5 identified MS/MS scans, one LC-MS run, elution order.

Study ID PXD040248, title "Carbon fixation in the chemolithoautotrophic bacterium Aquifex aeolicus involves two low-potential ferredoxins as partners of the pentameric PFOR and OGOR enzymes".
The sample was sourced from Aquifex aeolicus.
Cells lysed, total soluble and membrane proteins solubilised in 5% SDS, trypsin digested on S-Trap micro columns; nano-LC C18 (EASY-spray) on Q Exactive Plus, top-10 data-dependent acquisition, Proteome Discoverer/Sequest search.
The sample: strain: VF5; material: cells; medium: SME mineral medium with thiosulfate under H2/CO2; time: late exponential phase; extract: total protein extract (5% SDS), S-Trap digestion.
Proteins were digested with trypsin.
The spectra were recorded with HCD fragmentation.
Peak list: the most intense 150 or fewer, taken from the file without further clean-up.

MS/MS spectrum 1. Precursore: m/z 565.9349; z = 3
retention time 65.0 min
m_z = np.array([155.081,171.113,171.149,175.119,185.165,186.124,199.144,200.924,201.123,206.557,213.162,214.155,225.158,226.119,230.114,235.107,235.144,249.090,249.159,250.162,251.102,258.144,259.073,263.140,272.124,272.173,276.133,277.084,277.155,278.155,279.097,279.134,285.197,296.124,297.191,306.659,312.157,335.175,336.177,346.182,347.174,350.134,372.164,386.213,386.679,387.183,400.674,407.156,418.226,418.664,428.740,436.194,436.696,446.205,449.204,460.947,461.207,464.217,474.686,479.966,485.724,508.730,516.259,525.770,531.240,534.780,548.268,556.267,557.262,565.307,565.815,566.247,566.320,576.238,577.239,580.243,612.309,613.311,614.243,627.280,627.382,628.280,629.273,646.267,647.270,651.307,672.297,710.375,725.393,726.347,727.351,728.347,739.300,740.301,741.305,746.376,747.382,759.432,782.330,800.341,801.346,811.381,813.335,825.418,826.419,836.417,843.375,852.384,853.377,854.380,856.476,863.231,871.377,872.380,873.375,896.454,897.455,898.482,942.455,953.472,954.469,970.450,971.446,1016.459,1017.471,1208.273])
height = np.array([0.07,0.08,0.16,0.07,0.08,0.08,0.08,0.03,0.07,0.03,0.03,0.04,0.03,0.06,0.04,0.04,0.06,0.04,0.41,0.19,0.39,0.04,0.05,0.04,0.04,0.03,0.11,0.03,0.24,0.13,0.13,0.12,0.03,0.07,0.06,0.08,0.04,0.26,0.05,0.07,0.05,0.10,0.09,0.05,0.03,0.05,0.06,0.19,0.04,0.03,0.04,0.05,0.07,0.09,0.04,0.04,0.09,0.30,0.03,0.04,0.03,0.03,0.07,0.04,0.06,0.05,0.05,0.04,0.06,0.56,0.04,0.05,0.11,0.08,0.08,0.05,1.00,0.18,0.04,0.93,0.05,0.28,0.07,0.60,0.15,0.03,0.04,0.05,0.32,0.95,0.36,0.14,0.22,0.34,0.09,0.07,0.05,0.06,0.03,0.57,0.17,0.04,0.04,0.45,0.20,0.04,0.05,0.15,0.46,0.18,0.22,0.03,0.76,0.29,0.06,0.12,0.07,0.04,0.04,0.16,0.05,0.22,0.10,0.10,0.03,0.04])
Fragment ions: 335.18: y(3), 464.22: y(4), 627.28: y(5), 726.35: y(6), 825.42: y(7), 896.45: y(8), 953.47: y(9), 525.77: y(10)²⁺, 258.14: b(2), 387.18: b(3), 531.24: b(5), 646.27: b(6), 372.16: b(7)²⁺, 800.34: b(8), 400.67: b(8)²⁺, 871.38: b(9), 436.19: b(9)²⁺, 970.45: b(10), 485.72: b(10)²⁺, 446.21: y(4)-H2O, 782.33: b(8)-H2O, 942.46: a(10), 155.08: internal-PG, 171.11: internal-AV, 171.15: internal-VV-CO, 199.14: internal-VV, 226.12: internal-PGA, 235.14: internal-VY-CO, 263.14: internal-VY, 350.13: internal-YEG, 449.20: internal-VYEG, 336.18: y(3) 13C, 628.28: y(5) 13C, 647.27: b(6) 13C, 727.35: y(6) 13C, 801.35: b(8) 13C, 826.42: y(7) 13C, 872.38: b(9) 13C, 897.46: y(8) 13C, 954.47: y(9) 13C, 971.45: b(10) 13C
Ranking:
1. KEEGSDPGAVVYEGMK (0.99)
Mods: none | Formula: C72H114N18O27S | Protein match: Signal recognition particle receptor FtsY (ftsY, O67066)

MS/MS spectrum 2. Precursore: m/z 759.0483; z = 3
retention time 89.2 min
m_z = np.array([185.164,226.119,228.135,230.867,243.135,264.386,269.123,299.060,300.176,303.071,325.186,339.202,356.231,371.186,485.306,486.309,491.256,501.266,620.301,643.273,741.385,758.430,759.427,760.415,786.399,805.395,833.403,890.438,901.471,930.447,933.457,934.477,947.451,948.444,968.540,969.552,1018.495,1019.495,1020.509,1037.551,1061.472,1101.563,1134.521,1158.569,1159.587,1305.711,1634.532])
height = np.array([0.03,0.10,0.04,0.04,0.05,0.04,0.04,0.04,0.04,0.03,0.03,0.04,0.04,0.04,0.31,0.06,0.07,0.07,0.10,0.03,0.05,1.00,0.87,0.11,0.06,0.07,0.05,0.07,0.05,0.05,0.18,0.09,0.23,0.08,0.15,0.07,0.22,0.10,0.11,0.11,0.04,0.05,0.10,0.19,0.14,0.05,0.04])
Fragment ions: 491.26: y(4), 620.30: y(5), 833.40: y(7), 890.44: y(8), 947.45: y(9), 1018.50: y(10), 786.40: b(8), 933.46: b(9), 1101.56: b(11), 1158.57: b(12), 934.48: b(20)-H2O²⁺, 226.12: internal-PAG, 228.14: internal-AGV, 325.19: internal-PAGV, 1019.50: y(10) 13C
Ranking:
1. KGSVVDAEFPAGVAGGNVETSQR (0.90)
Mods: none | Formula: C96H155N29O35 | Protein match: N-methylhydantoinase B (hyuB, O67754)

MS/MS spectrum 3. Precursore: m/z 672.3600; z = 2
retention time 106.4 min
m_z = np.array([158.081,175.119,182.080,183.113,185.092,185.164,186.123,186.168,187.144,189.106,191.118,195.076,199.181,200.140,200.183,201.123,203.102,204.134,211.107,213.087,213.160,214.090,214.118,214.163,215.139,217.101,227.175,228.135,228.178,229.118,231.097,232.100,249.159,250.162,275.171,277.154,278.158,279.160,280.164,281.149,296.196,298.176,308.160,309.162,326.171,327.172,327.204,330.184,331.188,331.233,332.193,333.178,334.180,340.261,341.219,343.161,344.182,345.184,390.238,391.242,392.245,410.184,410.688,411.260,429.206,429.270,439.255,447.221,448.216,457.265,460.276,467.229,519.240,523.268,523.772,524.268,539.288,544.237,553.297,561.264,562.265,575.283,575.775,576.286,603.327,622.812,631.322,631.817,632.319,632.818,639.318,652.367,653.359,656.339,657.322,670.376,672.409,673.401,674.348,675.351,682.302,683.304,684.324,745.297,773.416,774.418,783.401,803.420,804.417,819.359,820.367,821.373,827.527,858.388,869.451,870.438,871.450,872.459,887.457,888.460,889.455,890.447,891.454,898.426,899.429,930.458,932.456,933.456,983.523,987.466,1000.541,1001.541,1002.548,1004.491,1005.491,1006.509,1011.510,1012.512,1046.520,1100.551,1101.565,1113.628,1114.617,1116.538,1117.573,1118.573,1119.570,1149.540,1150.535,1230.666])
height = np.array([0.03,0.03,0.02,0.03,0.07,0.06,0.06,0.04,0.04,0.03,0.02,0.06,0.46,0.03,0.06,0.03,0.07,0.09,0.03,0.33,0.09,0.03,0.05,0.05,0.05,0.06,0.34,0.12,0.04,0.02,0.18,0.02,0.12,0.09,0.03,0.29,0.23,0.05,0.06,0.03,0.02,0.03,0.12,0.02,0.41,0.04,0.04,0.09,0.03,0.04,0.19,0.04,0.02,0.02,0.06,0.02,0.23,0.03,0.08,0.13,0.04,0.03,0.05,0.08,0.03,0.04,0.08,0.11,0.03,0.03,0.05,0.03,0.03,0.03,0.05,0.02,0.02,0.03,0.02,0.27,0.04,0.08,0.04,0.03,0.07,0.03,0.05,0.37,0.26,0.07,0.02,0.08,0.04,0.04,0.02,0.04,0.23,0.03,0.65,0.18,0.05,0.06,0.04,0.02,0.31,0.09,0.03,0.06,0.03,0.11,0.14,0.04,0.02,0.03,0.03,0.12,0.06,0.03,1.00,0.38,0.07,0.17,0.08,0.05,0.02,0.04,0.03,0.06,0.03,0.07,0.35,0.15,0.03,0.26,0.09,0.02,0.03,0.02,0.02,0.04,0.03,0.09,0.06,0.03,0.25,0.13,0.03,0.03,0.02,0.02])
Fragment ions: 204.13: y(2), 275.17: y(3), 332.19: y(4), 447.22: y(5), 561.26: y(6), 674.35: y(7), 773.42: y(8), 887.46: y(9), 1000.54: y(10), 1113.63: y(11), 231.10: b(2), 344.18: b(3), 457.27: b(4), 670.38: b(6), 186.12: y(2)-H2O, 429.21: y(5)-H2O, 544.24: y(6)-NH3, 656.34: y(7)-H2O, 657.32: y(7)-NH3, 869.45: y(9)-H2O, 870.44: y(9)-NH3, 983.52: y(10)-NH3, 213.09: b(2)-H2O, 326.17: b(3)-H2O, 439.26: b(4)-H2O, 553.30: b(5)-H2O, 652.37: b(6)-H2O, 203.10: a(2), 429.27: a(4), 185.16: internal-VL-CO, 187.14: internal-TL-CO, 199.18: internal-LI-CO, 200.14: internal-IN-CO, 213.16: internal-VL, 214.12: internal-NV, 215.14: internal-TL, 227.18: internal-LI, 228.14: internal-IN, 327.20: internal-INV, 341.22: internal-LIN, 343.16: internal-LND, 200.18: internal-LI-CO 13C, 214.09: b(2)-H2O 13C, 228.18: internal-LI 13C, 232.10: b(2) 13C, 327.17: b(3)-H2O 13C, 345.18: b(3) 13C, 562.27: y(6) 13C, 675.35: y(7) 13C, 774.42: y(8) 13C, 888.46: y(9) 13C, 1001.54: y(10) 13C, 1002.55: y(10) 13C2
Ranking:
1. ETLINVLNDGAGK (0.99)
Mods: none | Formula: C57H98N16O21 | Protein match: 3-hydroxyisobutyrate dehydrogenase (hibD, O66454)

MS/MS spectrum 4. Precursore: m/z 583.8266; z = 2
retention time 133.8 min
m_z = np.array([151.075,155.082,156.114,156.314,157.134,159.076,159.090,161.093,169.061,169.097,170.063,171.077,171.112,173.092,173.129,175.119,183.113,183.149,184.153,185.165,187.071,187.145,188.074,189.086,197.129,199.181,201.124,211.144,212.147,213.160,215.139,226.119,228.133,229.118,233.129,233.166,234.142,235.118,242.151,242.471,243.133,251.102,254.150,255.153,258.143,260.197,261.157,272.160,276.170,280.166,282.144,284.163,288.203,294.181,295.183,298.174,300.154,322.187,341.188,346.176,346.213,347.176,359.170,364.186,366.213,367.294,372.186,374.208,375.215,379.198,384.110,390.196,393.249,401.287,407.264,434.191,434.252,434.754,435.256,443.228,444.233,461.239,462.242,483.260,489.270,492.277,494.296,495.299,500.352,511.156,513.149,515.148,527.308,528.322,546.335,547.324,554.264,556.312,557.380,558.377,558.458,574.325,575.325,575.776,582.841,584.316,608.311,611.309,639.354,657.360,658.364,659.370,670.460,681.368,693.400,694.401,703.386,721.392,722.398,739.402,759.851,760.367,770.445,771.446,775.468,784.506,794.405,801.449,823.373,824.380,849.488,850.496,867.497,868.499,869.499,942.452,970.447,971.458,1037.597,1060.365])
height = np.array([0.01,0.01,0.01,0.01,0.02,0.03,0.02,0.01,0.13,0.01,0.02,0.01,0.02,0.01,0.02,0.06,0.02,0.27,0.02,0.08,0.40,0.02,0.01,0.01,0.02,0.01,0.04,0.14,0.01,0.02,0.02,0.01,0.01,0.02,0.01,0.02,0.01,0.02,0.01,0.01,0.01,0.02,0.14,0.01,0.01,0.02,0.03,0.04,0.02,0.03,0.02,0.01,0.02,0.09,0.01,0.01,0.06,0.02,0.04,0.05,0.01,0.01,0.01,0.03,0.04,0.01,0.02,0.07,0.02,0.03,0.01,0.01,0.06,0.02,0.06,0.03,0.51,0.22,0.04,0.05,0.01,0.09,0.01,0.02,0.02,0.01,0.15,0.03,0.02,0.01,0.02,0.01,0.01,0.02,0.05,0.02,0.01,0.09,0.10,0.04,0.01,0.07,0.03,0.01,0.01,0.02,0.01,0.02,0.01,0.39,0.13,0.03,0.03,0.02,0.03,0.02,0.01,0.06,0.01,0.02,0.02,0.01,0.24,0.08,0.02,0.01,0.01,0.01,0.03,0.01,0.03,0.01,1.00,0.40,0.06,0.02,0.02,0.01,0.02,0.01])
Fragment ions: 294.18: y(2), 407.26: y(3), 494.30: y(4), 657.36: y(5), 770.45: y(6), 867.50: y(7), 434.25: y(7)²⁺, 1037.60: y(9), 187.07: b(2), 300.15: b(3), 276.17: y(2)-H2O, 639.35: y(5)-H2O, 849.49: y(7)-H2O, 169.06: b(2)-H2O, 282.14: b(3)-H2O, 379.20: b(4)-H2O, 492.28: b(5)-H2O, 159.08: a(2), 272.16: a(3), 171.11: internal-GI, 173.13: internal-SL-CO, 183.11: internal-SL-H2O, 183.15: internal-IP-CO, 201.12: internal-SL, 211.14: internal-IP, 251.10: internal-YS, 346.18: internal-LYS-H2O, 364.19: internal-LYS, 374.21: internal-PLY, 461.24: internal-PLYS, 574.33: internal-PLYSL, 721.39: internal-PLYSLF, 170.06: b(2)-H2O 13C, 184.15: internal-IP-CO 13C, 188.07: b(2) 13C, 212.15: internal-IP 13C, 295.18: y(2) 13C, 347.18: internal-LYS-H2O 13C, 375.22: internal-PLY 13C, 434.75: y(7)²⁺ 13C, 435.26: y(7)²⁺ 13C2, 462.24: internal-PLYS 13C, 495.30: y(4) 13C, 575.33: internal-PLYSL 13C, 658.36: y(5) 13C, 659.37: y(5) 13C2, 722.40: internal-PLYSLF 13C, 771.45: y(6) 13C, 850.50: y(7)-H2O 13C, 868.50: y(7) 13C, 869.50: y(7) 13C2
Ranking:
1. EGIPLYSLFK (0.99)
Mods: none | Formula: C57H87N11O15 | Protein match: Orotate phosphoribosyltransferase (pyrE, O67742)

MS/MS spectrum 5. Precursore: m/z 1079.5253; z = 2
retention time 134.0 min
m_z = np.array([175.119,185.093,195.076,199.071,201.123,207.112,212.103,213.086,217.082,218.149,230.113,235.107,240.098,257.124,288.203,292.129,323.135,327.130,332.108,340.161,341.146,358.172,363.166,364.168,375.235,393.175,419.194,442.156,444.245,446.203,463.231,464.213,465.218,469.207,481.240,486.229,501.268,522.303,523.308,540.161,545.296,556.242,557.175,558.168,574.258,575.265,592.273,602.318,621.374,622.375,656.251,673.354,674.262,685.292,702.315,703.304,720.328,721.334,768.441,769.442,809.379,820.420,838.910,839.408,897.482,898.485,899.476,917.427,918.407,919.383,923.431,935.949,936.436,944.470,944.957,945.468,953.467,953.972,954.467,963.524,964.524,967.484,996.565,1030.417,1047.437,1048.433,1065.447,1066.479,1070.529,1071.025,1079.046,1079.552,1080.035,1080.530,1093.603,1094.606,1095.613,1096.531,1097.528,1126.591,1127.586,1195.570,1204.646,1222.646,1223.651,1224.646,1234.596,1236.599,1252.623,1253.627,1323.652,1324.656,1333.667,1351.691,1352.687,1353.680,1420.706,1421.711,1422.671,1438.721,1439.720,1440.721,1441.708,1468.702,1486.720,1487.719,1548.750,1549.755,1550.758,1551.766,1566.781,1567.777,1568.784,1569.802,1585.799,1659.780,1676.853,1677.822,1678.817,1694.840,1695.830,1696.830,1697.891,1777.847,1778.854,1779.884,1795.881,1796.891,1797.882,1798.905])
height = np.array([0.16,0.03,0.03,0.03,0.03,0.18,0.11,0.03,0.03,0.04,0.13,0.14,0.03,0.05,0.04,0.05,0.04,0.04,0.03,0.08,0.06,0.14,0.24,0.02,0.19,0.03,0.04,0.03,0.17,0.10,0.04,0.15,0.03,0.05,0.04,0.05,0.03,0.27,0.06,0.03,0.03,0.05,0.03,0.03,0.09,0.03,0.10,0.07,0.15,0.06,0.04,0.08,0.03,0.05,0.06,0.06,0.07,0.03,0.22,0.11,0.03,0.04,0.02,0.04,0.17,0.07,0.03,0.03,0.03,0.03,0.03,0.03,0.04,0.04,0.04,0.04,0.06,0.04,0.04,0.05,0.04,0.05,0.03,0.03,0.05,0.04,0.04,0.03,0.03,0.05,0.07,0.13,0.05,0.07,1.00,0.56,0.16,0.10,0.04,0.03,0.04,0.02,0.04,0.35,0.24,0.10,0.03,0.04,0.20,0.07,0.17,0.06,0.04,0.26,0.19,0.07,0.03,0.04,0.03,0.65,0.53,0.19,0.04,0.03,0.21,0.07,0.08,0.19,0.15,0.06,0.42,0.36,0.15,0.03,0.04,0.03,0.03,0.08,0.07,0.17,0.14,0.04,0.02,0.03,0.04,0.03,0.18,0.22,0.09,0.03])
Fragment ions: 175.12: y(1), 288.20: y(2), 375.24: y(3), 522.30: y(4), 621.37: y(5), 768.44: y(6), 897.48: y(7), 1093.60: y(9), 1222.65: y(10), 1351.69: y(11), 1438.72: y(12), 1566.78: y(13), 1694.84: y(14), 1795.88: y(15), 235.11: b(2), 363.17: b(3), 464.21: b(4), 592.27: b(5), 720.33: b(6), 1065.45: b(9), 1204.65: y(10)-H2O, 1333.67: y(11)-H2O, 1420.71: y(12)-H2O, 1549.76: y(13)-NH3, 1677.82: y(14)-NH3, 838.91: y(14)-H2O²⁺, 839.41: y(14)-NH3²⁺, 1778.85: y(15)-NH3, 953.47: y(16)-H2O²⁺, 446.20: b(4)-H2O, 574.26: b(5)-H2O, 702.32: b(6)-H2O, 703.30: b(6)-NH3, 919.38: b(8)-NH3, 1047.44: b(9)-H2O, 207.11: a(2), 1070.53: parent-H2O²⁺, 199.07: internal-SE-H2O, 201.12: internal-SI, 212.10: internal-QT-H2O, 217.08: internal-SE, 230.11: internal-QT, 257.12: internal-QQ, 292.13: internal-YQ, 340.16: internal-QTQ-H2O, 358.17: internal-QTQ, 393.18: internal-YQT, 486.23: internal-QTQQ, 364.17: b(3) 13C, 465.22: b(4) 13C, 523.31: y(4) 13C, 575.27: b(5)-H2O 13C, 622.38: y(5) 13C, 721.33: b(6) 13C, 769.44: y(6) 13C, 898.49: y(7) 13C, 953.97: y(16)-H2O²⁺ 13C, 954.47: y(16)-H2O²⁺ 13C2, 1048.43: b(9)-H2O 13C, 1071.03: parent-H2O²⁺ 13C, 1094.61: y(9) 13C, 1095.61: y(9) 13C2, 1223.65: y(10) 13C, 1224.65: y(10) 13C2, 1352.69: y(11) 13C, 1353.68: y(11) 13C2, 1421.71: y(12)-H2O 13C, 1439.72: y(12) 13C, 1440.72: y(12) 13C2, 1550.76: y(13)-NH3 13C, 1551.77: y(13)-NH3 13C2, 1567.78: y(13) 13C, 1568.78: y(13) 13C2, 1678.82: y(14)-NH3 13C, 1695.83: y(14) 13C, 1696.83: y(14) 13C2, 1796.89: y(15) 13C, 1797.88: y(15) 13C2
Ranking:
1. AYQTQQSEEPVEFVFSIR (0.99)
Mods: none | Formula: C97H144N24O32 | Protein match: ATPase dynein-related AAA domain-containing protein (aq_2011, O67811)
Looks chimeric with: ENTDDVYAGVEFFAGTPEAK (2+), giving 218.15: y(2), 444.25: y(4), 545.30: y(5), 602.32: y(6), 673.35: y(7), 674.26: b(6), 820.42: y(8), 967.48: y(9), 1096.53: y(10), 1252.62: y(12), 1323.65: y(13), 1486.72: y(14), 1585.80: y(15)